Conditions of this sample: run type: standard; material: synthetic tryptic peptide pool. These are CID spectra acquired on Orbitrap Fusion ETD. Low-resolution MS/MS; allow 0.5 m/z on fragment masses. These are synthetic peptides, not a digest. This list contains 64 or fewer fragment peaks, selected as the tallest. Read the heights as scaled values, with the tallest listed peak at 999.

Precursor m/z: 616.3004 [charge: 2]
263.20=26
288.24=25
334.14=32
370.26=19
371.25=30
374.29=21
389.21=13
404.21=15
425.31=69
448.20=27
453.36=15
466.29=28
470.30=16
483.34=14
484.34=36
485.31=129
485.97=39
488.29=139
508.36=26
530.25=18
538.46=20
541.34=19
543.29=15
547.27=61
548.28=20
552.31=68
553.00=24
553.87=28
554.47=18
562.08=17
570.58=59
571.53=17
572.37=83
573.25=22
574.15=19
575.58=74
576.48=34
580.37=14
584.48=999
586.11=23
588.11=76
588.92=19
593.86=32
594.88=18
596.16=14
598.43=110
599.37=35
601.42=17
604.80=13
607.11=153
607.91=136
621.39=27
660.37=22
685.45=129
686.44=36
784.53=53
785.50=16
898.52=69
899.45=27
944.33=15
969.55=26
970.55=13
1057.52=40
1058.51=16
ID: M[Oxidation]DANVLM[Oxidation]HLR (0.99)
Mods: oxidation on M1 and oxidation on M7
Intensity explained: 31%
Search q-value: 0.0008
Assignments:
263.20  b2
288.24  y2
334.14  b3
425.31  y3
448.20  b4
485.31  y8^2
547.27  b5
548.28  b5 iso1
572.37  y4
573.25  y4 iso1
607.11  parent-18^2
660.37  b6
685.45  y5
686.44  y5 iso1
784.53  y6
785.50  y6 iso1
898.52  y7
899.45  y7 iso1
969.55  y8
970.55  y8 iso1
1057.52  b9
1058.51  b9 iso1